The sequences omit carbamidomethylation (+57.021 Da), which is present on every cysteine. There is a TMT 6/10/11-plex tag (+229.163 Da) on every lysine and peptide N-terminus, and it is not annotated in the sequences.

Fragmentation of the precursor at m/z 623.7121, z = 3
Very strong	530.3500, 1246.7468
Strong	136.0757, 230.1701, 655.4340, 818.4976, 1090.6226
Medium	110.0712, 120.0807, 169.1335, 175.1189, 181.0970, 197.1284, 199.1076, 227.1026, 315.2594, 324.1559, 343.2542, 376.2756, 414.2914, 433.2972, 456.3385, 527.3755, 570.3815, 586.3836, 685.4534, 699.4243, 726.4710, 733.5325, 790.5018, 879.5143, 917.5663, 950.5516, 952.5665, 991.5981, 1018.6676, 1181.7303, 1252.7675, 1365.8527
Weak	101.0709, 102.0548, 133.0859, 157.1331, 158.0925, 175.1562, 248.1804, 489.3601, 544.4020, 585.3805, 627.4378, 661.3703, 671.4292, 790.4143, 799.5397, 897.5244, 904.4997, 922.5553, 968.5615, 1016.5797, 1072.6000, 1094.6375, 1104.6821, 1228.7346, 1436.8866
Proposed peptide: LALQYVPEPVPGK [99%]
PTMs: only the fixed ones; Calculated monoisotopic mass: 1868.1177 Da; Explained intensity: 47%; Protein: Synaptotagmin-like protein 2 (SYTL2, Q9HCH5); Protein positions: 774-786; Observed mass: 1868.114 Da; Residues the ladder does not order: P7-E8, P9-V10
Labelled peaks:
y_3 530.35
b_4 655.43
tag ion 230.17
b_5 818.50
Y immonium 136.08
y_1 376.28
b_3 527.38
b_1 343.25
b_2 414.29
y_2 433.30
y_5 726.47
b_6 917.57
a_1 315.26
a_5 790.50
int PEP 324.16
y_7 952.57
Q immonium 101.07
a_4 627.44
E immonium 102.05

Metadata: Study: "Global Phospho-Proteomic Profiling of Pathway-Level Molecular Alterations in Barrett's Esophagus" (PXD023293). The sample was sourced from Homo sapiens. Sample conditions: material: esophageal biopsy; multiplexed: Barrett's esophagus, paired adjacent normal and non-Barrett's control biopsies. Peptides were produced with trypsin as the protease. Acquisition instrument: Q Exactive HF-X. Processing: isotope clusters collapsed and converted to charge 1; other peaks left as measured.